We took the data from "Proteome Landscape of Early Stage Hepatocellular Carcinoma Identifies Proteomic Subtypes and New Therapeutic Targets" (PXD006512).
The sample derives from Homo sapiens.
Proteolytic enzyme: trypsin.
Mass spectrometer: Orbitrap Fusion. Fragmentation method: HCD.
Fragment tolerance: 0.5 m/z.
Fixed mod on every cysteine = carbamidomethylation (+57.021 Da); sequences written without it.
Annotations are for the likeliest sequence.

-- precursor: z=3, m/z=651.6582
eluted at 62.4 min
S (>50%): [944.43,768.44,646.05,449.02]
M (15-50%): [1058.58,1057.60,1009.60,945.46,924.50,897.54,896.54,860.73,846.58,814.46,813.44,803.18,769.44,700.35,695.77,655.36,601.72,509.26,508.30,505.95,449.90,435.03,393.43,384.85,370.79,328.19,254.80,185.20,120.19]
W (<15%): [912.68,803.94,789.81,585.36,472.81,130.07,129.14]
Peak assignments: 700.35 -> y6; 813.44 -> y7; 944.43 -> y8; 472.81 -> y8 2+; 1057.60 -> y9; 393.43 -> b3; 508.30 -> b4; 254.80 -> b4 2+; 655.36 -> b5; 328.19 -> b5 2+; 768.44 -> b6; 384.85 -> b6 2+; 896.54 -> b7; 449.02 -> b7 2+; 1009.60 -> b8; 695.77 -> b11 2+; 860.73 -> b14 2+; 129.14 -> y1-H2O; 646.05 -> prec-H2O 3+; 120.19 -> immonium F; 769.44 -> b6 isotope; 814.46 -> y7 isotope; 945.46 -> y8 isotope; 1058.58 -> y9 isotope
Assignment: HRVDFLQLMIDSQNSK with a sodium ion in place of a proton (+21.982 Da) (unlocalised) 90%
Neutral mass: 1951.953 Da